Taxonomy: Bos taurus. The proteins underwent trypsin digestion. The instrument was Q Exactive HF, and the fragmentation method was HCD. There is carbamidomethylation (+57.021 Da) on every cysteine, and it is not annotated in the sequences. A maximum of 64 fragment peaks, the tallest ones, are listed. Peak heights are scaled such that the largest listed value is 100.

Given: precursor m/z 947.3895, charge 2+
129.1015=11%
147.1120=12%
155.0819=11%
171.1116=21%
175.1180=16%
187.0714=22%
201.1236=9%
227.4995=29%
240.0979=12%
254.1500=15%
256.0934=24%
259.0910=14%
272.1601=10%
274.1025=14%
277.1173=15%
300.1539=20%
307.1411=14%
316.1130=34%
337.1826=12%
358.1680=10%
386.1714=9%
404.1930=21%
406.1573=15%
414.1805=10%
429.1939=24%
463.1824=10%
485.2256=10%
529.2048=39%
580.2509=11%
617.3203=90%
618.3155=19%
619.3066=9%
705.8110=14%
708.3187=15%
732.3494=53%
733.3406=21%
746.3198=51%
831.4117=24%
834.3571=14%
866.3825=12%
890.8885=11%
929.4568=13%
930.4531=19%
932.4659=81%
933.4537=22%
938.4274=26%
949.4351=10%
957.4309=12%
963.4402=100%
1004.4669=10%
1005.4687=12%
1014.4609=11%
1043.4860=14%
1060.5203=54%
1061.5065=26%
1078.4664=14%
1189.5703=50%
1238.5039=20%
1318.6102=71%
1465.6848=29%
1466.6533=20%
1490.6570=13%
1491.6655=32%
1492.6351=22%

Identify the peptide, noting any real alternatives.
DGTEPGVCDPGTGACLCK - confident, 99%

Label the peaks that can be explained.
| m/z | ion |
|---|---|
| 963.4402 | y9 |
| 746.3198 | y14++ |
| 529.2048 | internal-PGVCD |
| 1491.6655 | y14 |
| 256.0934 | b3-H2O |
| 1238.5039 | y11 |
| 708.3187 | y6 |
| 254.1500 | internal-PGV |
| 274.1025 | b3 |
| 1078.4664 | y10 |
| 307.1411 | y2 |
| 147.1120 | y1 |
| 866.3825 | y8 |
| 580.2509 | y4 |
| 129.1015 | y1-H2O |
| 414.1805 | internal-PGVC |